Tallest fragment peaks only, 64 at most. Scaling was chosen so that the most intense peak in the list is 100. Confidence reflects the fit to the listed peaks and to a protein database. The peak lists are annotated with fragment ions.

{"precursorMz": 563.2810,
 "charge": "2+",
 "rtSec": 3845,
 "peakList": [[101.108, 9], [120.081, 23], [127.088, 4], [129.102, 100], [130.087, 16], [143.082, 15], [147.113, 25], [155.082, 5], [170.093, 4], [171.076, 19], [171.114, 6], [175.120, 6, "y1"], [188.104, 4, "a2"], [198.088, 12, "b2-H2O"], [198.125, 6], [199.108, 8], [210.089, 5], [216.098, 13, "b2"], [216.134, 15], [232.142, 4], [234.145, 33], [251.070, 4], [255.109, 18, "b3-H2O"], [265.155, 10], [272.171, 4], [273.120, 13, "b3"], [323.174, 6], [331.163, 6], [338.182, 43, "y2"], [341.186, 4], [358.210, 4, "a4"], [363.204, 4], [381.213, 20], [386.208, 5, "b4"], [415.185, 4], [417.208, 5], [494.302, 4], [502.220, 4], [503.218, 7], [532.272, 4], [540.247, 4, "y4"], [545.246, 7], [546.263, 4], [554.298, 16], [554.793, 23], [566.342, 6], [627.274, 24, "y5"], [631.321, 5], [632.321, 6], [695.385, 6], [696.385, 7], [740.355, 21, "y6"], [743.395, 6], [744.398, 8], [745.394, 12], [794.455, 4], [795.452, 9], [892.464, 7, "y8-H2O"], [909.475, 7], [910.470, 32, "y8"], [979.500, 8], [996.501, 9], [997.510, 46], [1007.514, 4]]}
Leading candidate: (+57.02)-GTGLLSSDYR
Probability correct: 0.70
Neutral mass: 1124.547 Da

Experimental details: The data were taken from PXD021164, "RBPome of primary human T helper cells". The sample was sourced from Homo sapiens. The study maps RNA-binding proteins (the RBPome) of primary T helper cells by UV crosslinking followed by oligo-dT RNA interactome capture and orthogonal organic phase separation. This human RNA interactome capture subset compares UV-crosslinked with non-crosslinked CD4+ T cell blasts cultured under TH0 conditions from separate donors, plus one induced regulatory T cell sample. Digestion of the proteins employed trypsin. Which instrument and fragmentation? Q Exactive HF and HCD.